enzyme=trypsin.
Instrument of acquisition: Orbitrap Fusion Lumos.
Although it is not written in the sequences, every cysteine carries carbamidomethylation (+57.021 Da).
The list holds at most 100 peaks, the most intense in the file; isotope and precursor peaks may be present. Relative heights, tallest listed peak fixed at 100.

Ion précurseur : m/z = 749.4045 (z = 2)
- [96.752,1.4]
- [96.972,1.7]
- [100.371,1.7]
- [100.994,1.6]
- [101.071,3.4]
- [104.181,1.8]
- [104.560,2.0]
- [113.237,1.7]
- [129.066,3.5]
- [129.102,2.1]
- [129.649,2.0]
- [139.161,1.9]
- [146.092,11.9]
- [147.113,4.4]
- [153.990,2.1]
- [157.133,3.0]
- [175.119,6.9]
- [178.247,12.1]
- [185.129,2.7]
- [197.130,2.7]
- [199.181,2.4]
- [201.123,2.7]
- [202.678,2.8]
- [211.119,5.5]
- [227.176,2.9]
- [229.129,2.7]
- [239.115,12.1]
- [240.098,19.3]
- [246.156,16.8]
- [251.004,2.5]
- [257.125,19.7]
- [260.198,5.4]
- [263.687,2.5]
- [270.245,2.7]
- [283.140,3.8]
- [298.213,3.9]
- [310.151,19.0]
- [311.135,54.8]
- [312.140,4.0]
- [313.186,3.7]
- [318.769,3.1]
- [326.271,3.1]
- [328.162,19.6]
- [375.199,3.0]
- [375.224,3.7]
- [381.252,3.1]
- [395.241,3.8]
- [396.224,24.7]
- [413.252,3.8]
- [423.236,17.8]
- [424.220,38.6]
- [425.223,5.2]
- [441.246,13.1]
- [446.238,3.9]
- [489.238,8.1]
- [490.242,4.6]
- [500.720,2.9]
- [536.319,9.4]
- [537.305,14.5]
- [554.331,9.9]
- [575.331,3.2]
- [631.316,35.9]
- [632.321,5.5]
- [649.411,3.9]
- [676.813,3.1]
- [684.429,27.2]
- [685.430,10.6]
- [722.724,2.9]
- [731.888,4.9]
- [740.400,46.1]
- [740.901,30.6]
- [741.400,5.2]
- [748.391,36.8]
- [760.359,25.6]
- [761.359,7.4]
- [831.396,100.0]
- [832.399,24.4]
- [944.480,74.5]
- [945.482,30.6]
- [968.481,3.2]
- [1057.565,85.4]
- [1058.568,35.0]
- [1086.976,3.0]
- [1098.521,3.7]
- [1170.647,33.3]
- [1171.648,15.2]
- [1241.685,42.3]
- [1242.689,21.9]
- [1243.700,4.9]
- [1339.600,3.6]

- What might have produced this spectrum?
    QQAILIAEGQAEAR	99%

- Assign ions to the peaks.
  101.07 a1 | 157.13 AI-CO internal | 175.12 y1 | 185.13 AI internal | 199.18 IL-CO internal | 227.18 IL internal | 229.13 a2 | 239.12 b2-H2O | 240.10 b2-NH3 | 246.16 y2 | 257.13 b2 | 298.21 AIL internal | 310.15 b3-H2O | 311.14 b3-NH3 | 312.14 b3-NH3 isotope | 313.19 QAI internal | 328.16 b3 | 375.20 y3 | 413.25 a4 | 423.24 b4-H2O | 424.22 b4-NH3 | 425.22 b4-NH3 isotope | 441.25 b4 | 446.24 y4 | 536.32 b5-H2O | 537.31 b5-NH3 | 554.33 b5 | 631.32 y6 | 632.32 y6 isotope | 740.40 prec-H2O^2 | 740.90 prec-H2O^2 isotope | 741.40 prec-H2O^2 2nd isotope | 760.36 y7 | 761.36 y7 isotope | 831.40 y8 | 832.40 y8 isotope | 944.48 y9 | 945.48 y9 isotope | 1057.57 y10 | 1058.57 y10 isotope | 1170.65 y11 | 1171.65 y11 isotope | 1241.69 y12 | 1242.69 y12 isotope | 1243.70 y12 2nd isotope

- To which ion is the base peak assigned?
  The peak at m/z 831.396 is assigned to y8, which represents the last 8 residues (AEGQAEAR), charge 1+.

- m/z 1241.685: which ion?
  m/z: 1241.685 | Ion: y12 | Description: the last 12 residues (AILIAEGQAEAR), charge 1+

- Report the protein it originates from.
  Protein QmcA (CTM62_08625, A0A2D3L865), residues 232 to 245 (shared; other genes: 5).